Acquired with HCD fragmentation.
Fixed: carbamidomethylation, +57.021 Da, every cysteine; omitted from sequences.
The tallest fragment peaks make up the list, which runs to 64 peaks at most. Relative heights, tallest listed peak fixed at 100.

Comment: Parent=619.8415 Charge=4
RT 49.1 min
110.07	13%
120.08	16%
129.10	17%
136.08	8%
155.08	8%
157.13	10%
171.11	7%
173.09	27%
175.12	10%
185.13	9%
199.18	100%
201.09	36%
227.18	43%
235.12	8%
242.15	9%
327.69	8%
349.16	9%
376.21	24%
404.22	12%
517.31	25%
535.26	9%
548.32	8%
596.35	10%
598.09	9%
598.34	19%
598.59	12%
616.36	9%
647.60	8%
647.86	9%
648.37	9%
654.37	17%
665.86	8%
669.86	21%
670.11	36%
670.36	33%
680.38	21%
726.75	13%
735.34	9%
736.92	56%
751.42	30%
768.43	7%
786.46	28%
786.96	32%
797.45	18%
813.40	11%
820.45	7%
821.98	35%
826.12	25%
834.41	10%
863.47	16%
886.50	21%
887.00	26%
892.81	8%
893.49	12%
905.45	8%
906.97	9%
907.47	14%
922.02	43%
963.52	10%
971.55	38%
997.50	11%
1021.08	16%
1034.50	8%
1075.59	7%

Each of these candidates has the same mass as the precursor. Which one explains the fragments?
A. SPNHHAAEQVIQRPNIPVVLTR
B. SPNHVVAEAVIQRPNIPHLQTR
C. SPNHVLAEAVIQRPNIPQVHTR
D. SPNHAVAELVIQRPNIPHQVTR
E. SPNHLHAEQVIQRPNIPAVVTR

SPNHVVAEAVIQRPNIPHLQTR, candidate B. Totals of matched b and y ions: 3 for A, 22 for B, 5 for C, 3 for D and 3 for E.

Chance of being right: 99%
Fragment annotation:
736.92 y12++
922.02 y16++
971.55 y17++
201.09 internal AE
821.98 y14++
786.96 y13++ 13C
751.42 y6+
786.46 y13++
173.09 internal AE-CO
887.00 y15++ 13C
517.31 y4+
826.12 precursor+++
376.21 y6++
886.50 y15++
680.38 y11++
598.34 y21++++ 13C
654.37 y5+
863.47 b16++
1021.08 y18++
110.07 immonium H
726.75 y19+++
598.59 y21++++ 13C2
404.22 y3+
175.12 y1+
834.41 b8+
242.15 internal IQ
535.26 b5+
349.16 internal PNH
598.09 y21++++
616.36 y10++
905.45 b9+
235.12 internal PH
327.69 y5++
548.32 y14+++
171.11 internal VA